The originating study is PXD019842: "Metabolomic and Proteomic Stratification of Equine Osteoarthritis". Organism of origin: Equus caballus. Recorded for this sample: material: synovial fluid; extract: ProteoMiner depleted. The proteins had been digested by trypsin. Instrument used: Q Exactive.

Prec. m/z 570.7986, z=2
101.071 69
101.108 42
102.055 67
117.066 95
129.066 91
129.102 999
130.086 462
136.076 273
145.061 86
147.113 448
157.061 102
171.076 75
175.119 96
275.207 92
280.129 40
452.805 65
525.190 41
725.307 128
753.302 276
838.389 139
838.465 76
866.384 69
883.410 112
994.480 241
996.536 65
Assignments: 147.113 (y1 +K), 275.207 (y2 +K), 838.465 (y7), 996.536 (y9 +GT), 145.061 (b2 +GS), 525.190 (b6), 753.302 (b8 +VE), 866.384 (b9 +L), 994.480 (b10 +K), 129.102 (y1-H2O), 130.086 (y1-NH3), 117.066 (a2), 725.307 (a8), 838.389 (a9), 101.108 (K immonium), 102.055 (E immonium)
Shortlist:
- GSGTAEVELKK and a sodium ion in place of a proton (+21.982 Da), position not fixed by the fragments: 90%
Protein match: Pyruvate kinase (PKM, A0A3Q2I196)
Residues: 192-202
Observed mass: 1139.583 Da